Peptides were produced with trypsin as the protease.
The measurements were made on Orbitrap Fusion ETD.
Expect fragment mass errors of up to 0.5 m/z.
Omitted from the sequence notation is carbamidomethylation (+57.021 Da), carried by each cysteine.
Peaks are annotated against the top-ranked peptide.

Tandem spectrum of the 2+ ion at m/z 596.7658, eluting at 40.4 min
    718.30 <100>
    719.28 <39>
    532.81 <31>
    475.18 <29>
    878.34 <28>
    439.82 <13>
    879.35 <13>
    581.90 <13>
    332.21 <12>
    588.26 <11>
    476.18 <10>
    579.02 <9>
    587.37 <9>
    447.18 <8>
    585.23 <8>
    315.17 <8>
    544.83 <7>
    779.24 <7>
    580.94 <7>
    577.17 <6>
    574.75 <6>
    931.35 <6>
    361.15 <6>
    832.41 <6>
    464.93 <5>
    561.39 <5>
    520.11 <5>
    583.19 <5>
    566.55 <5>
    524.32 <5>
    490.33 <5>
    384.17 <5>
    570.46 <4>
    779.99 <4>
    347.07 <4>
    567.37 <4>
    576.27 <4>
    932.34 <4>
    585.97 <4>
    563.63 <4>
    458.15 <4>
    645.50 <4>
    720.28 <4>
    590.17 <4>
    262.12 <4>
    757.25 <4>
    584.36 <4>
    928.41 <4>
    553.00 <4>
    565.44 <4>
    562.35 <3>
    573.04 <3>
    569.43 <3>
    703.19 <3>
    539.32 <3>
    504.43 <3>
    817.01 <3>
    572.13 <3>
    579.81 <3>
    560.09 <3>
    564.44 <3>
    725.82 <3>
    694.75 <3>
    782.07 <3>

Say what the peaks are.
262.12 is y2 +SR, 361.15 is y3 +V, 490.33 is y4 +E, 718.30 is y6 +PM, 878.34 is y7 +C, 439.82 is y7++, 532.81 is y8++ +W, 315.17 is b3 +AGW, 475.18 is b4 +C, 572.13 is b5 +P, 703.19 is b6 +M, 832.41 is b7 +E, 931.35 is b8 +V, 447.18 is a4, 476.18 is b4 isotope, 719.28 is y6 isotope, 879.35 is y7 isotope, 932.34 is b8 isotope

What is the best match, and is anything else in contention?
AGWCPMEVSR (very high)

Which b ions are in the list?
b3, b4, b5, b6, b7 and b8.

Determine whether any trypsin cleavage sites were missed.
The peptide contains none.

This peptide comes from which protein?
Interleukin-4 receptor subunit alpha (Il4r, P16382), residues 340 to 349 (not unique: other genes encoding it, 1).

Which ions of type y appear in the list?
y2, y3, y4, y6, y7 and y8.